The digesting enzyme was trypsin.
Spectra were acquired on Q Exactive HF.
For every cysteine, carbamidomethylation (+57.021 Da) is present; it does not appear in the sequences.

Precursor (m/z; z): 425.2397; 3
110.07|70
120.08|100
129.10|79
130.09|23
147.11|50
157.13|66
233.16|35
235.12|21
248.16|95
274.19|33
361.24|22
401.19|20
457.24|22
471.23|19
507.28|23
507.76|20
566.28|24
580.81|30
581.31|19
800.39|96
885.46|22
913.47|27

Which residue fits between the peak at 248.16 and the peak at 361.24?
It works out to 113.08, which fits leucine or isoleucine (L/I) (residue mass 113.08).

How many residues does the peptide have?
Residues: 10.

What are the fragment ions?
- 110.07: Imm-H
- 120.08: Imm-F
- 129.10: y1-H2O
- 130.09: y1-NH3
- 147.11: y1
- 233.16: a2
- 235.12: int. PH
- 248.16: y2
- 361.24: y3
- 457.24: b7^2+
- 507.28: y8^2+
- 580.81: y9^2+
- 913.47: b7

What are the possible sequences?
- IFDRFPHLTK, probability 0.99

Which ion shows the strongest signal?
Ion Imm-F is the peak at m/z 120.08: the immonium ion of phenylalanine.

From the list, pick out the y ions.
y1, y2, y3, y8 and y9.